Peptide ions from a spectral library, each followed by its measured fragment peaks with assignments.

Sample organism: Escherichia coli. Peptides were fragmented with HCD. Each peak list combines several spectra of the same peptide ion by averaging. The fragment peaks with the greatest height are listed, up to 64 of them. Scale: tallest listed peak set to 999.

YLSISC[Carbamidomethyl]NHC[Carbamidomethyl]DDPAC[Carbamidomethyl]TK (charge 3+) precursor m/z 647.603
136.076 999 Y immonium
141.102 20 internal-PA-CO
147.044 14
147.113 83 y1
158.092 29
169.097 30 internal-PA
171.076 22
173.128 136
175.119 116
181.097 33
186.123 28
204.135 53
215.139 13
230.150 27 y2-H2O
234.091 17 internal-C[Carbamidomethyl]T-CO
238.118 17
248.070 20 internal-SC[Carbamidomethyl]
248.161 77 y2
249.160 494 a2
252.109 20 internal-NH
262.086 25 internal-C[Carbamidomethyl]T
277.154 92 b2
282.144 25
288.155 13 internal-SIS
301.132 15
329.127 50 internal-PAC[Carbamidomethyl]
339.167 22
341.218 77
346.176 39 b3-H2O
364.187 23 b3
390.181 16 y3-H2O
391.092 17 internal-C[Carbamidomethyl]DD
408.191 112 y3
430.175 23 internal-PAC[Carbamidomethyl]T
471.178 24
479.228 29 y4
499.172 20 internal-SC[Carbamidomethyl]NH
528.151 51 internal-HC[Carbamidomethyl]DD
552.217 17 y9++
558.271 19 y5-H2O
576.281 346 y5
642.191 21
671.293 22
689.255 14 y11++
691.311 25 y6
699.288 25
724.260 15 y12-NH3++
732.769 73 y12++
774.232 16
789.306 20 y13++
802.225 18
806.337 20 y7
824.320 32 y14-NH3++
832.827 98 y14++
872.235 20
889.249 76
966.365 45 y8
974.345 18
1071.367 16
1072.350 30
1089.370 113
1103.422 24 y9
1202.467 16
1257.472 19
Confidence in the match: almost certain, 99%

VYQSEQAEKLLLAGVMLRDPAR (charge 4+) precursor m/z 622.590
171.114 207
175.120 199 y1
181.099 97
197.130 167
199.109 264
212.105 125
235.146 643 a2
263.141 147 b2
292.132 104
298.178 90
311.173 125
343.211 927 y3
429.779 117
479.266 65 y8++
507.782 78 y9++
523.643 247
543.302 156 y10++
551.321 133
557.328 89
560.832 92
589.676 227
599.845 207 y11++
629.876 131
644.415 103
656.385 171 y12++
677.370 64
679.413 98
695.376 82
699.725 351 y19+++
705.403 65
711.381 69
712.929 185 y13++
730.737 67
736.419 321
736.739 696
742.414 177 y20+++
743.405 111
745.466 245
776.444 112
776.973 171 y14++
784.959 999
794.443 159
795.430 79
796.769 104 y21+++
835.484 321
841.497 179 y15++
856.479 100
858.552 150
877.022 207 y16++
878.007 146
878.491 84
884.008 150
933.018 86
933.505 181
941.048 99 y17++
942.026 95
959.492 77
973.575 307
1008.545 143
1049.082 161 y19++
1072.645 197
1082.649 69
1171.715 66
1258.751 176
Confidence in the match: almost certain, 99%

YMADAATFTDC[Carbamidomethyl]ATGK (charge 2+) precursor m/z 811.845
124.484 88
124.492 271
124.500 176
124.509 275
124.515 143
124.521 440
124.532 215
124.540 378
124.549 202
124.559 119
124.569 83
129.102 133 y1-H2O
136.076 422 Y immonium
147.112 87 y1
175.119 86
197.128 87
199.107 81
204.134 89 y2
219.113 996
227.102 129
244.129 81 internal-AAT
267.116 999 a2
283.140 70
289.161 261
293.132 67
295.111 451 b2
296.196 68
301.783 586
305.181 135 y3
310.175 64
317.218 96
318.111 155 internal-MAD
329.144 71 internal-ADAA
355.161 153
366.148 106 b3
376.218 85 y4
381.213 119
389.148 73 internal-MADA
475.227 85
481.174 104 b4
483.219 77
496.239 89
498.087 123
506.333 84
536.250 184 y5
567.276 158
589.268 94
605.400 71
651.275 103 y6
676.438 67
703.310 96
752.323 245 y7
832.353 168
887.533 72
899.390 253 y8
961.394 203
976.581 96
1000.437 335 y9
1071.473 234 y10
1089.449 123
1142.516 142 y11
1257.543 136 y12
1328.579 260 y13
1443.607 99
Confidence in the match: almost certain, 99%